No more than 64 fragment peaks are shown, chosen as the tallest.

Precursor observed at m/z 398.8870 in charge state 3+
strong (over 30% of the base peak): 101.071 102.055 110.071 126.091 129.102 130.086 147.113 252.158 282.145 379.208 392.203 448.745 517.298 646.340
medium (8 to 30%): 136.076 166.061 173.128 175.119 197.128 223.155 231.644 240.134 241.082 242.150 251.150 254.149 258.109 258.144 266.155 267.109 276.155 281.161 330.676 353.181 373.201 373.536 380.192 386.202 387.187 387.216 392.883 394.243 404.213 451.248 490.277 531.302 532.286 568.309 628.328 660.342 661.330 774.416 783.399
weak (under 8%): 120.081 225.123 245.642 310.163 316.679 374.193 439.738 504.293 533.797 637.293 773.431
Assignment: QK[Acetyl]LHELQEK
How sure: 0.90
Modifications: acetylation on K2
Calculated monoisotopic mass: 1193.6404 Da
Mass error: -1.1 ppm
Intensity explained: 75%
Bonds covered: 8 of 8
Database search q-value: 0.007
Protein match: Apolipoprotein A-I (APOA1, P02647)
Location: 156-164
Precursor neutral mass: 1193.639 Da
Order not shown by the fragments: none
Peak annotations: 129.10: y1-18 | 126.09: K(ac)-17 immonium | 110.07: H immonium | 392.20: y6^2+ | 130.09: y1-17 | 147.11: y1 | 646.34: y5 | 282.15: b2-17 | 102.06: E immonium | 517.30: y4 | 101.07: a1 | 448.75: y7^2+ | 661.33: b5-17 | 258.14: y2-18 | 392.88: parent-18^3+ | 330.68: b5-18^2+ | 251.15: LH internal | 266.16: b4-18^2+ | 387.19: y3-17 | 276.16: y2 | 531.30: b4-18 | 386.20: y3-18 | 783.40: y6 | 628.33: y5-18 | 380.19: LHE internal | 532.29: b4-17 | 774.42: b6-17 | 387.22: b6-18^2+ | 223.16: LH-28 internal | 451.25: b7-18^2+ | 258.11: QE internal | 404.21: y3 | 394.24: b3-18 | 660.34: b5-18 | 267.11: HE internal | 281.16: b2-18 | 242.15: LQ internal | 533.80: y8^2+ | 773.43: b6-18 | 439.74: y7-18^2+

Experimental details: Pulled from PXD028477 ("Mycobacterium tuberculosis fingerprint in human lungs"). The study covers Homo sapiens and Mycobacterium tuberculosis H37Rv. The proteins underwent trypsin digestion. Acquisition instrument: Q Exactive HF-X.